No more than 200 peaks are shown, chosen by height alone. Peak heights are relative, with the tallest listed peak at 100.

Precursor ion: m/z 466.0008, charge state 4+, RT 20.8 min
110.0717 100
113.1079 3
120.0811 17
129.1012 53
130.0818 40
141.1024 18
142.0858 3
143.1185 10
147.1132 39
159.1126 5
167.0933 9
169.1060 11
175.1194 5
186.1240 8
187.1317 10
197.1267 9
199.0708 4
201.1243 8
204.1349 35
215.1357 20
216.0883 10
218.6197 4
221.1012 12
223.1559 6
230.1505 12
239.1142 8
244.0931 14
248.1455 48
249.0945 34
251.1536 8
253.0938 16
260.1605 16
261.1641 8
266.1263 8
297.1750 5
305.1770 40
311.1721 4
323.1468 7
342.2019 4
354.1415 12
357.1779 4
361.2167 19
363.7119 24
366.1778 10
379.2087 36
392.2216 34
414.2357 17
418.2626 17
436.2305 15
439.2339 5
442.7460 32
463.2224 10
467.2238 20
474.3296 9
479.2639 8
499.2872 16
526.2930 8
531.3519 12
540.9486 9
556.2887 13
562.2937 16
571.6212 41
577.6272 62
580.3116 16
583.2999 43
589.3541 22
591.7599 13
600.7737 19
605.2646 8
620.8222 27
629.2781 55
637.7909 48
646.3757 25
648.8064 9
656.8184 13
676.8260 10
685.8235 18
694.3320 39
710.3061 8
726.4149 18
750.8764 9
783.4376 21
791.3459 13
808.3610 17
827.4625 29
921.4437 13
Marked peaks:
mz,ion
147.11,y(1) +K
474.33,y(4) +IIT
589.35,y(5) +D
726.41,y(6) +H
363.71,y(6)^2
827.46,y(7) +T
414.24,y(7)^2
583.30,y(14)^3
379.21,b(3) +LQH
311.17,b(5)^2 +LE
921.44,b(7) +NE(+57.02)
694.33,b(11)^2
463.22,b(11)^3
750.88,b(12)^2 +I
129.10,y(1)-18
230.15,y(2)-18
685.82,b(11)-17^2
342.20,internal-DII
354.14,internal-THD
357.18,internal-LEN
366.18,internal-HDI
467.22,internal-LTHD
479.26,internal-HDII
110.07,imm(H)
Leading candidate: LQHLENE(+57.02)LTHDIITK
How sure: very low
Other contenders: (+57.02)-LQHLENELTHDIITK (very low); LQH(+57.02)LENELTHDIITK (very low); LQHLENELTH(+57.02)DIITK (very low)
Observed mass: 1859.974 Da

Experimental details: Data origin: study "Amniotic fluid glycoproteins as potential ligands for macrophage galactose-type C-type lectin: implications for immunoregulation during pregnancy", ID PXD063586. Organism of origin: Homo sapiens. Recorded for this sample: material: amniotic fluid. The digestion used trypsin. Note that the instrument was Orbitrap Exploris 480.